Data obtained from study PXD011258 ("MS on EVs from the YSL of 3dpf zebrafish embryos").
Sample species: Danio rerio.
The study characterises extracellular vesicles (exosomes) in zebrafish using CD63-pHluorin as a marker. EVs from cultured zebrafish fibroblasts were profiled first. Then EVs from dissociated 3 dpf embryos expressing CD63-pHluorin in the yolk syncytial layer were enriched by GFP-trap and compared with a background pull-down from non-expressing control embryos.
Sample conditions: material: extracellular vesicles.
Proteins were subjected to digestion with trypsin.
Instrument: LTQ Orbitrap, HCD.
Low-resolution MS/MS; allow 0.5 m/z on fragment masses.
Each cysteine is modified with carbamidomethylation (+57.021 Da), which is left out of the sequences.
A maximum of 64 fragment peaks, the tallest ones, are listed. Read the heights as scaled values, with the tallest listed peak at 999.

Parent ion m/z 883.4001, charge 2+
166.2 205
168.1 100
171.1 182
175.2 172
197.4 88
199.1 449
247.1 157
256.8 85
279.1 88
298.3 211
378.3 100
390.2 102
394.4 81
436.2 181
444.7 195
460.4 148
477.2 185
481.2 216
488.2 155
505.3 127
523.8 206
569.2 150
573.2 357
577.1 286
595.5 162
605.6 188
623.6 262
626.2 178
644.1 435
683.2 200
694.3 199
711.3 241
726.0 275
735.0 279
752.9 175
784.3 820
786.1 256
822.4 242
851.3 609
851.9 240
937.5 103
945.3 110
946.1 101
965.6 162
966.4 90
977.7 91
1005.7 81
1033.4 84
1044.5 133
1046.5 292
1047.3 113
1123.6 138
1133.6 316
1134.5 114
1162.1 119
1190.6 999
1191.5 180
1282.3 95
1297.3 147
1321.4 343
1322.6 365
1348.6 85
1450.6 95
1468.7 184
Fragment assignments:
ion	m/z
y(11)	1190.6
y(14)++	784.3
b(2)	199.1
y(5)	644.1
y(4)	573.2
y(12)	1321.4
y(10)	1133.6
y(9)	1046.5
y(13)++	735.0
b(3)	298.3
y(9)++	523.8
y(13)	1468.7
a(2)	171.1
y(3)	436.2
y(11) 13C	1191.5
y(5)-H2O	626.2
y(10) 13C	1134.5
y(9) 13C	1047.3
y(8)	945.3
y(13)-H2O	1450.6
Likeliest peptide: VVVM[+15.9949]MGSTSDVAHCEK
Estimated confidence: 80%
Competing matches: VVVMM[+15.9949]GSTSDVAHCEK (20%)
The peaks do not settle the modification site.
Protein's organism: Danio rerio